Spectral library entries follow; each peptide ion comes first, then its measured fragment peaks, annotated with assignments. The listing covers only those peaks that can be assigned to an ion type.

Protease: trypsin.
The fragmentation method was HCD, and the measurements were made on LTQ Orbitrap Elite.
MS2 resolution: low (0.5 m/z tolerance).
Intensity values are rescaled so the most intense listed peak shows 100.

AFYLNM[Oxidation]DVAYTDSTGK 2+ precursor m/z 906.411
191.1 / 34% "a2"
204.1 / 25% "y2"
219.1 / 75% "b2"
305.2 / 17% "y3"
382.2 / 100% "b3"
392.2 / 38% "y4"
495.2 / 16% "b4"
507.4 / 32% "y5"
602.4 / 22% "y11 2+"
608.3 / 49% "y6"
659.6 / 18% "y12 2+"
771.4 / 61% "y7"
797.7 / 19% "y14 2+"
842.4 / 99% "y8"
843.4 / 30% "y8 iso1"
941.5 / 50% "y9"
1056.5 / 53% "y10"
1057.5 / 29% "y10 iso1"
1203.6 / 27% "y11"
1317.7 / 74% "y12"
1318.7 / 21% "y12 iso1"
1430.7 / 18% "y13"
1431.9 / 17% "y13 iso1"
Reliability: confident, 99%